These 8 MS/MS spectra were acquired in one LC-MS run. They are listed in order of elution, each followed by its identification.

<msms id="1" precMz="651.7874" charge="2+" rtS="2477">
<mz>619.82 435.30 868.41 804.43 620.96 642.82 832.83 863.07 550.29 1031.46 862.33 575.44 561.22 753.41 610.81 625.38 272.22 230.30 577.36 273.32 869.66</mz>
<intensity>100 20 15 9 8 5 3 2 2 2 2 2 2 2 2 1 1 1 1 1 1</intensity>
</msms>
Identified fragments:
272.22  y2
435.30  y3
550.29  y4
642.82  prec-H2O^2
753.41  b4
868.41  b5
1031.46  b6
Candidates, best first: {"[TMT6plex]-SM[Oxidation]C[Carbamidomethyl]EDYPR": "strong, 90%"}
Calculated monoisotopic mass: 1301.5583 Da | Error: +1.5 ppm | Matched intensity: 26% | Protein match: Citrate lyase alpha chain (PAPYR_9652, A0ABQ8U7X2) | Location: 357-364

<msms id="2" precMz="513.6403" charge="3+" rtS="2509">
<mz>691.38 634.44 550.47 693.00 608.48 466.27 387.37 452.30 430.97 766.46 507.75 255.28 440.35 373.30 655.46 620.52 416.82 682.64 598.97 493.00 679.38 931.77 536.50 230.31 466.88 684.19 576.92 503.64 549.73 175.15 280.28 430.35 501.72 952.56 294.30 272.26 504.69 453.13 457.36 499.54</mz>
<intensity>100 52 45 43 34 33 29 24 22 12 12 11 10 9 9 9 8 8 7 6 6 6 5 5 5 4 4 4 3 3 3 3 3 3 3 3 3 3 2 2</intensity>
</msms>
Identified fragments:
175.15  y1
255.28  y2-NH3
272.26  y2
294.30  b1^2
387.37  b3^2
430.97  b4^2
440.35  y4
457.36  b5-H2O^2
466.27  b5^2
507.75  prec-H2O^3
550.47  b7^2
598.97  b8^2
608.48  y6
634.44  b9^2
679.38  y7
766.46  y8
931.77  b5
952.56  y10
Candidates, best first: {"[TMT6plex]-K[TMT6plex]GESAPAPAPR": "very strong, 99%"}
Calculated monoisotopic mass: 1537.8982 Da | Error: +0.6 ppm | Matched intensity: 53% | Protein match: Translation initiation factor 4E (PAPYR_155, A0ABQ8UZE5) | Location: 227-237

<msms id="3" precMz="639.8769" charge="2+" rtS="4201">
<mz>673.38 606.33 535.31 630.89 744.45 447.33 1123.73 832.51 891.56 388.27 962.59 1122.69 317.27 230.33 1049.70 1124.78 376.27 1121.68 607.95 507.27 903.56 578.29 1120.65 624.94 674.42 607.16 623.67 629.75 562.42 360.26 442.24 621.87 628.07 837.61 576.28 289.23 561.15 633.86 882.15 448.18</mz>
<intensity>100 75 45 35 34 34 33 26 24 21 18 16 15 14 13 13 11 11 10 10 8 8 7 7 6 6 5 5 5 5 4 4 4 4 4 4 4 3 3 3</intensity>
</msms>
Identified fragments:
289.23  a1
317.27  b1
360.26  a2
376.27  y1
388.27  b2
447.33  y2
448.18  y2 13C
507.27  a3
535.31  b3
576.28  y3
578.29  a4
606.33  b4
607.16  b4 13C
630.89  prec-H2O^2
673.38  y4
674.42  y4 13C
744.45  y5
832.51  b6
891.56  y6
903.56  b7
962.59  y7
Candidates, best first: {"[TMT6plex]-SAFAPEAK[TMT6plex]": "very strong, 99%"}
Calculated monoisotopic mass: 1277.7385 Da | Error: +0.6 ppm | Matched intensity: 75% | Protein match: E3 ubiquitin-protein ligase (PAPYR_2311, A0ABQ8UQ38) | Location: 1918-1925

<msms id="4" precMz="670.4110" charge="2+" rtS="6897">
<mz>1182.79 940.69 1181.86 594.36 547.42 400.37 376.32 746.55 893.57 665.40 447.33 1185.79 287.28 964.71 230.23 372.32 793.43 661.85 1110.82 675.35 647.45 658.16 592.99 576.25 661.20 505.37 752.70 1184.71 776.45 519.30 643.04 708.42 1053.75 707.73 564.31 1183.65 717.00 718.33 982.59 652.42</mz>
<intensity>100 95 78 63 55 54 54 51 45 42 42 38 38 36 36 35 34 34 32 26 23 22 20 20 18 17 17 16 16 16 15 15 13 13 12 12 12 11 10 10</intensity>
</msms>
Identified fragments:
287.28  b1
372.32  a2
376.32  y1
400.37  b2
447.33  y2
519.30  a3
547.42  b3
594.36  y3
647.45  a4 or y4-H2O
661.85  prec-H2O^2
665.40  y4
675.35  b4
746.55  b5
776.45  y5-NH3
793.43  y5
893.57  b6
940.69  y6
964.71  b7
1053.75  y7
Candidates, best first: {"[TMT6plex]-GIFQAFAK[TMT6plex]": "very strong, 99%"}
Calculated monoisotopic mass: 1338.8066 Da | Error: +0.7 ppm | Matched intensity: 60% | Protein match: Flavodoxin-like domain-containing protein (PAPYR_5731, A0ABQ8UH26) | Location: 70-77

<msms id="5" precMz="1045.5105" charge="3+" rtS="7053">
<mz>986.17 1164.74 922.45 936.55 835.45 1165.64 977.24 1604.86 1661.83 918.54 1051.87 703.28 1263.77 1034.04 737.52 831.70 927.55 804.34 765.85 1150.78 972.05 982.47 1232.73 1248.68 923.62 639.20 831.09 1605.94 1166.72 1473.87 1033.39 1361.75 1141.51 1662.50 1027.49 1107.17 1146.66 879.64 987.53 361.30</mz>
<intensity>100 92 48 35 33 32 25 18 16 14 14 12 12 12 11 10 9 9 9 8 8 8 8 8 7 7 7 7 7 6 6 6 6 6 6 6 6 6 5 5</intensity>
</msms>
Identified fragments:
361.30  y3
639.20  y5
703.28  b5
737.52  y13^2
765.85  y14^2
804.34  b6
831.70  b15^2
835.45  y7
918.54  b7
922.45  y8
923.62  y8 13C
927.55  b17-H2O^2
936.55  b17^2
977.24  b18-H2O^2
986.17  b18^2
1051.87  y9
1107.17  b20^2
1141.51  b21-H2O^2
1146.66  y10-H2O
1150.78  b21^2
1164.74  y10
1165.64  y10 13C
1232.73  b11
1248.68  b23^2
1263.77  y11
1361.75  b12
1473.87  y13
1604.86  b14
1605.94  b14 13C
1661.83  b15
Candidates, best first: {"[TMT6plex]-SPM[Oxidation]AATNGAGEEDQGPLVIESPVDYSVR": "very strong, 99%"}
Calculated monoisotopic mass: 3133.5077 Da | Error: +0.6 ppm | Matched intensity: 89% | Protein match: CUB domain-containing protein (PAPYR_7370, A0ABQ8UIV4) | Location: 983-1010

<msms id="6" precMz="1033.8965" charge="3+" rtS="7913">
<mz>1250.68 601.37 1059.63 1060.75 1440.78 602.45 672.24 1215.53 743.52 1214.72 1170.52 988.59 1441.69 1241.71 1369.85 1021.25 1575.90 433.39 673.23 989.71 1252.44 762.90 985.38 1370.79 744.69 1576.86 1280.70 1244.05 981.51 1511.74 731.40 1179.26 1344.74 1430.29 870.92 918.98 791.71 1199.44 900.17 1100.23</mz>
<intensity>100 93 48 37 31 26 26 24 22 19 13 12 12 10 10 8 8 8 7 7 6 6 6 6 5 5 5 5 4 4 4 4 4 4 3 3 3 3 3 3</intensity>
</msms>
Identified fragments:
433.39  y2
601.37  y4
602.45  y4 13C
672.24  y5
673.23  y5 13C
731.40  b4
743.52  y6
744.69  y6 13C
762.90  y15^2
791.71  y16^2
988.59  b7
989.71  b7 13C
1021.25  y21^2
1059.63  b8
1060.75  b8 13C
1100.23  b21^2
1179.26  b23^2
1214.72  b24^2
1344.74  b11
1575.90  b14
1576.86  b14 13C
Candidates, best first: {"[TMT6plex]-LQLFGSLAPSTSSGPPAASAESAAAPAGK[TMT6plex]": "strong, 90%"}
Calculated monoisotopic mass: 3098.6654 Da | Error: +0.7 ppm | Matched intensity: 59% | Protein match: CCR4-NOT transcription complex subunit 1 (PAPYR_2662, A0ABQ8UNT2) | Location: 1454-1482

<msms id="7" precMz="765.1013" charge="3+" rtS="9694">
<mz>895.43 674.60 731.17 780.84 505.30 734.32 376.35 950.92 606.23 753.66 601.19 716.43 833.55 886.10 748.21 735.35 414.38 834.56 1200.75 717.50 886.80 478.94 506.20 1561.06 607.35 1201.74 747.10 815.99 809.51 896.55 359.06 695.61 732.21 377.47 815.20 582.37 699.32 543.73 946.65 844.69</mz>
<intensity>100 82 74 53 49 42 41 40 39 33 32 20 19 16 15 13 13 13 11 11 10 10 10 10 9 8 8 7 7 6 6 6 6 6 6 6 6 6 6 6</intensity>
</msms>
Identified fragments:
376.35  y1
377.47  y1 13C
414.38  b2
478.94  b7^2
505.30  y2
506.20  y2 13C
543.73  b8^2
582.37  b4
601.19  b9^2
606.23  y3
607.35  y3 13C
674.60  b10^2
695.61  b5
716.43  y4-H2O
717.50  y4-H2O 13C
731.17  b11^2
734.32  y4
735.35  y4 13C
780.84  b12^2
809.51  b6
833.55  y5
834.56  y5 13C
844.69  b13^2
886.10  b14-H2O^2
895.43  b14^2
946.65  y6
950.92  b15-H2O^2
1200.75  b9
1201.74  b9 13C
Candidates, best first: {"[TMT6plex]-LAPALNFEDFLVQTEK[TMT6plex]": "very strong, 99%"}
Calculated monoisotopic mass: 2292.2771 Da | Error: +2.2 ppm | Matched intensity: 87% | Protein match: Chromosome segregation in meiosis protein 3 domain-containing protein (PAPYR_7379, A0ABQ8UD83) | Location: 74-89

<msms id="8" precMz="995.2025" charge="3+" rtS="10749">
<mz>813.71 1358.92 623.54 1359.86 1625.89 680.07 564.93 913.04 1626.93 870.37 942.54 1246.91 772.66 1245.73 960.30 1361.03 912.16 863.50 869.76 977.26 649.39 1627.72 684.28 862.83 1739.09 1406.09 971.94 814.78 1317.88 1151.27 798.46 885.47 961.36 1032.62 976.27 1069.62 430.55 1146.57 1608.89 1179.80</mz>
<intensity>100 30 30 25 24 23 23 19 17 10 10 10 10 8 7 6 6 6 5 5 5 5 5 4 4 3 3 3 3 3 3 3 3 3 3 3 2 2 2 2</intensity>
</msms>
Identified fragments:
623.54  b9^2
649.39  b4
680.07  b10^2
684.28  y6
798.46  y7
813.71  y15^2
870.37  y16^2
885.47  y8
942.54  b7-H2O
1032.62  y9
1146.57  b8
1245.73  b9
1246.91  y23^2
1358.92  b10
1359.86  b10 13C
1608.89  y15-NH3
1625.89  y15
1626.93  y15 13C
1739.09  y16
Candidates, best first: {"[TMT6plex]-FNGTPLTWVIPGPDQVFSNGPELLR": "strong, 90%"}
Calculated monoisotopic mass: 2982.5806 Da | Error: +1.7 ppm | Matched intensity: 72% | Protein match: Atrazine chlorohydrolase (PAPYR_8867, A0ABQ8U9P2) | Location: 243-267

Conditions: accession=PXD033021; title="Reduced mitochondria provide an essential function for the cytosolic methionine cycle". The biological material was derived from Paratrimastix pyriformis. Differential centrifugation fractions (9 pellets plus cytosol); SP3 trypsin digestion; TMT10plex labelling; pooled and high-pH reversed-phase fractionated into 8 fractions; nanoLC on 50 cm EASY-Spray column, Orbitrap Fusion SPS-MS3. Conditions of this sample: material: cells; tmt channels: differential centrifugation subcellular fractions (LOPIT). For digestion, trypsin was used. Spectra were acquired by CID fragmentation; the instrument was Orbitrap Fusion. Fragment masses are of low resolution, good to about 0.5 m/z.